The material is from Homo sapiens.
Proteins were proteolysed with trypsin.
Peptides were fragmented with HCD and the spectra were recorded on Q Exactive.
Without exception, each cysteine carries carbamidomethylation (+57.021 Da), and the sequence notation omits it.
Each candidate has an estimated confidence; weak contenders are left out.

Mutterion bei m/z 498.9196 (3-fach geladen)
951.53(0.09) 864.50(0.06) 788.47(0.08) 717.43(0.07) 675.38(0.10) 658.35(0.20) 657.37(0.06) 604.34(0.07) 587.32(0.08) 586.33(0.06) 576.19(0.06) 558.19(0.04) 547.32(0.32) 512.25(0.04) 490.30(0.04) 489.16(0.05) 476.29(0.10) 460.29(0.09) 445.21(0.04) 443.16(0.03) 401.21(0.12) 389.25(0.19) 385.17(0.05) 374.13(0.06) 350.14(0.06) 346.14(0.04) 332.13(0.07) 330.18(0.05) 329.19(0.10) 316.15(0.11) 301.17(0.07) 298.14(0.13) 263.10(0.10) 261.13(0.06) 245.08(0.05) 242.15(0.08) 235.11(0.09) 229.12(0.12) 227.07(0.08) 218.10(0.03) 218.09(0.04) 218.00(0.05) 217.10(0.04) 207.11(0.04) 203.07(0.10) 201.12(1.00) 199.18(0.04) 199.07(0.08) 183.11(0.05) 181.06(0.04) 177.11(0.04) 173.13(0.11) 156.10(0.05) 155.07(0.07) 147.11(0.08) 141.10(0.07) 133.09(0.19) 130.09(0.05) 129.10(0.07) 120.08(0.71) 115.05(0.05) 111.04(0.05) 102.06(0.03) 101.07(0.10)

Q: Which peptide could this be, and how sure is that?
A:
- EDFDSLLQSAK[GG]K (99%)

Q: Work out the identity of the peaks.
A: 101.07 -> immonium Q, 102.06 -> a1, 120.08 -> immonium F, 129.10 -> y1-H2O, 130.09 -> y1-NH3, 147.11 -> y1, 227.07 -> b2-H2O, 245.08 -> b2, 298.14 -> DSL-H2O internal, 316.15 -> DSL internal, 329.19 -> y5-H2O(2+), 332.13 -> FDS-H2O internal, 350.14 -> FDS internal, 374.13 -> b3-H2O, 389.25 -> y2, 401.21 -> SAK[GG] internal, 460.29 -> y3, 489.16 -> b4-H2O, 547.32 -> y4, 576.19 -> b5-H2O, 657.37 -> y5-H2O, 658.35 -> y5-NH3, 675.38 -> y5, 788.47 -> y6

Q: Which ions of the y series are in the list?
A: y1, y2, y3, y4, y5 and y6.

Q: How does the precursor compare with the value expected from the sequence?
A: The calculated m/z comes out at 498.9193, for an error of +0.5 ppm.

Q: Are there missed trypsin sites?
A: No missed cleavages.